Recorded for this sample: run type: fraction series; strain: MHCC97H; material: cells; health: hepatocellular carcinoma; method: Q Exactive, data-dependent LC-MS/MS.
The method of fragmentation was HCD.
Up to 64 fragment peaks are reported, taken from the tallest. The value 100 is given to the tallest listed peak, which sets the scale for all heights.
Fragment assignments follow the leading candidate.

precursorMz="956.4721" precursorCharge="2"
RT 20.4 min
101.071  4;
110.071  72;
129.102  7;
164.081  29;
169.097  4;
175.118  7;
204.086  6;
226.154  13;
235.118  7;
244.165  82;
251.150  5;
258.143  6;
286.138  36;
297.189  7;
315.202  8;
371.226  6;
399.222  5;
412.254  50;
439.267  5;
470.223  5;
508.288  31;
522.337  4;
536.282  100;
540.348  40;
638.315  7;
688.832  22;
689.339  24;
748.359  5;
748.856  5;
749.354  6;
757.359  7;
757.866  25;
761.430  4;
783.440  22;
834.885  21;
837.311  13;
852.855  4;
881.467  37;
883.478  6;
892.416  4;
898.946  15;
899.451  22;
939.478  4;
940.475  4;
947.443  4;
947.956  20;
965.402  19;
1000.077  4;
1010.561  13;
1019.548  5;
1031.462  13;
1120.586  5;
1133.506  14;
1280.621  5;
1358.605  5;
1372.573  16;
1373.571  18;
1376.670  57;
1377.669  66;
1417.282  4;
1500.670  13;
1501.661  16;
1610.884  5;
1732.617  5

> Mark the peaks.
{"imm H": 110.071, "y1-H2O": 129.102, "PA internal": 169.097, "y2-H2O": 226.154, "HP internal": 235.118, "y2": 244.165, "IH internal": 251.150, "a3": 258.143, "b3": 286.138, "y3-H2O": 297.189, "y3": 315.202, "a4": 371.226, "b4": 399.222, "y4": 412.254, "PEDK internal": 470.223, "a5": 508.288, "b5": 536.282, "y5": 540.348, "PEDKPA internal": 638.315, "y12++": 688.832, "y12++ 13C": 689.339, "y13-H2O++": 748.359, "y13-NH3++": 748.856, "y13-NH3++ 13C": 749.354, "y13++": 757.359, "b15++": 834.885, "y8": 881.467, "y16++": 898.946, "y16++ 13C": 899.451, "p-NH3++": 947.956, "b9": 1031.462, "b12": 1372.573, "b12 13C": 1373.571, "y12": 1376.670, "y12 13C": 1377.669, "b13": 1500.670, "b13 13C": 1501.661}

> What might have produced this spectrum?
N(deam)GIIHPC(cam)THPEDKPAPK (prob. 99%)

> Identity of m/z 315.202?
The signal at m/z 315.202 corresponds to y3, namely the last 3 residues (APK), charge 1+.

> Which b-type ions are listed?
b3, b4, b5, b9, b12, b13 and b15.

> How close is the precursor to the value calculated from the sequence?
The deviation from the calculated m/z of 956.4727 is -0.6 ppm.

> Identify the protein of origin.
5'-3' exoribonuclease 2 (XRN2, Q9H0D6), residues 56 to 72.